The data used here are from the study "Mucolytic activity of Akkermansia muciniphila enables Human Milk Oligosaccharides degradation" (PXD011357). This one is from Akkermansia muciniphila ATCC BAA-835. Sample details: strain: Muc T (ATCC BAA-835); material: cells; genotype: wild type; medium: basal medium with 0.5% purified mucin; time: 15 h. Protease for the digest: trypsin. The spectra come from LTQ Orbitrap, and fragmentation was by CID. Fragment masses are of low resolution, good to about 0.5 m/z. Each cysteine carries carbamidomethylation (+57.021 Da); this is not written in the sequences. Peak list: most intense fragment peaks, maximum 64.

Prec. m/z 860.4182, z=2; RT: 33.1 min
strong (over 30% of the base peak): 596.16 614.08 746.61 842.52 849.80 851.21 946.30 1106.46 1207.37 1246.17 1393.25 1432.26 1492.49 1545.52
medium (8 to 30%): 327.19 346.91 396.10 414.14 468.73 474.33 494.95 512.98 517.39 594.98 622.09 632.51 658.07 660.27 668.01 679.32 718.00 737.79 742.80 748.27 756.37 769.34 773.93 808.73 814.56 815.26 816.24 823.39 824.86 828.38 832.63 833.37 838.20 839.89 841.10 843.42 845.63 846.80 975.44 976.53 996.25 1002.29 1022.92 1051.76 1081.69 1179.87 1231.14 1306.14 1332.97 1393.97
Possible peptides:
1. NLVSVTCLDEDGEIR [0.99]
Molecular formula: C70H118N20O28S
Theoretical neutral mass: 1718.8145 Da
Explained intensity: 49%
Bond coverage: 11 of 14
Source protein: Multifunctional fusion protein (murB, B2UPW2)
Taxon: Akkermansia muciniphila
Residues whose order the peaks leave open: N1-L2, E10-D11, G12-E13
Ions assigned: 718.00 y6+ | 833.37 y7+ | 946.30 y8+ | 1106.46 y9+ | 1207.37 y10+ | 1393.25 y12+ | 1492.49 y13+ | 746.61 y13++ | 327.19 b3+ | 414.14 b4+ | 512.98 b5+ | 614.08 b6+ | 1002.29 b9+ | 1246.17 b11+ | 1432.26 b13+ | 1545.52 b14+ | 815.26 y7-H2O+ | 816.24 y7-NH3+ | 396.10 b4-H2O+ | 596.16 b6-H2O+ | 851.21 prec-H2O++